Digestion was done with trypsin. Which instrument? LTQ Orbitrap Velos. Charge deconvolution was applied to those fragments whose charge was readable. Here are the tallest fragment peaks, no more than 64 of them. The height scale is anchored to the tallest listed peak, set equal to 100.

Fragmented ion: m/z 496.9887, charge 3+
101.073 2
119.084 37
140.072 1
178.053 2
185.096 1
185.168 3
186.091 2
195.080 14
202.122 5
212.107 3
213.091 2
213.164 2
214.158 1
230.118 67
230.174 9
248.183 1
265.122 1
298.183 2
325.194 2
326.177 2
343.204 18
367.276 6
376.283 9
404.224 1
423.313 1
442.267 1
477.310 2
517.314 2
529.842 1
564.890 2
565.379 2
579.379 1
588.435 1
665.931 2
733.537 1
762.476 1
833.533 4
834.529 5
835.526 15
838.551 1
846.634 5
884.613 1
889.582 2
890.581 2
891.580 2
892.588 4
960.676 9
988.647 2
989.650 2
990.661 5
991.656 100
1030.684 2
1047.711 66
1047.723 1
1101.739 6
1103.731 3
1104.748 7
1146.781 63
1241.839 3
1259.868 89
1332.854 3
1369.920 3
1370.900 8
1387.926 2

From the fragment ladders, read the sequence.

Neutral mass 1487.944 Da (precursor m/z 496.9887, 3+).

We read the y series from the C-terminus, starting from water plus a proton (19.018):
y1 376.283: +357.265 = K(+229.16)
y3 846.634: +470.351 = a gap that fits K(+229.16) + L/I (order open)
y4 960.676: +114.042 = N
y5 1047.711: +87.035 = S
y6 1146.781: +99.070 = V
y7 1259.868: +113.087 = L/I
y8 1387.926: +128.058 = Q
MH+ - last y ion: 101.03 = T

b ions read from the N-terminal end; the starting point is a proton (1.007):
b2 230.118: +229.111 = a gap that fits Q + T (order open)
b3 343.204: +113.086 = L/I

Sequence with mass gaps: TQLVSN<470.351>K(tmt). Any L could be I.

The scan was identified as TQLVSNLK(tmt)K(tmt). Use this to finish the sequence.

LK(tmt) accounts for the 470.351 gap (calc. 470.342).
Its calculated mass is 1487.944 Da, and the precursor gives 1487.944.

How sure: 99%
Marked peaks:
mz,ion
376.283,y1
367.276,y2++
846.634,y3
960.676,y4
1047.711,y5
1146.781,y6
1259.868,y7
1387.926,y8
230.118,b2
343.204,b3
1030.684,y5-NH3
564.890,y6-H2O++
565.379,y6-NH3++
1369.920,y8-H2O
1370.900,y8-NH3
212.107,b2-H2O
213.091,b2-NH3
325.194,b3-H2O
326.177,b3-NH3
202.122,a2
185.168,internal-LV-CO
213.164,internal-LV
101.073,imm. Q
230.174,cleaved tag